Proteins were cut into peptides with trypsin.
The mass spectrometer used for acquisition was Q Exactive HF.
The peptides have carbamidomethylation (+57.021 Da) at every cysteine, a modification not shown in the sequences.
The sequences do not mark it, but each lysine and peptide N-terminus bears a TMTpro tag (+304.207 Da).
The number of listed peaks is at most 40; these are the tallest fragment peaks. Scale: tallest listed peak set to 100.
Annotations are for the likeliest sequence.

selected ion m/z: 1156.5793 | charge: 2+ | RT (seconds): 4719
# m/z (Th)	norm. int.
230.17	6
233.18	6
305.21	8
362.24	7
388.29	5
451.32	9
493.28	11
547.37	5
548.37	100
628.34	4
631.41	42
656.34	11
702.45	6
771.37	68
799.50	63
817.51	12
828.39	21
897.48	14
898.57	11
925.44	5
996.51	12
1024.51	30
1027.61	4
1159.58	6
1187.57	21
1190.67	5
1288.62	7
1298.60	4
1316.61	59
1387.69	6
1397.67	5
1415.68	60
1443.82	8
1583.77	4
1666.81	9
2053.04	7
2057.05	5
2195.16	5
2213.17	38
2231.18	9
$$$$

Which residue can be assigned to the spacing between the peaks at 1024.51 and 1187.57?
The gap is 163.06, which matches tyrosine (Y), residue mass 163.06.

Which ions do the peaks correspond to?
y1 +K 451.32, y2 +P 548.37, y5 +PAT[+79.9663] 897.48, b1 +G 362.24, b2 +M 493.28, b3 +Y 656.34, b4 +D 771.37, b5 +G 828.39, b6 +P 925.44, b7 +V 1024.51, b8 +Y 1187.57, b9 +E 1316.61, b10 +V 1415.68, b12 +PA 1583.77, y3-H3PO4 631.41, y4-H3PO4 702.45, y5-H3PO4 799.50, y6-H3PO4 898.57, y7-H3PO4 1027.61, y8-H3PO4 1190.67, y11-H3PO4 1443.82, b9-H2O 1298.60, b10-H2O 1397.67, b13-H3PO4 1666.81, a3 628.34, a7 996.51, a8 1159.58, a9 1288.62, a10 1387.69, tag ion 305.21

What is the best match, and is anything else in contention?
GMYDGPVYEVPAT[+79.9663]PK
Est. probability: 0.99

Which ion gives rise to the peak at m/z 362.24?
The signal at m/z 362.24 corresponds to b1, namely the first residue (G), charge 1+.

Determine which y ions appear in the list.
y1, y2 and y5.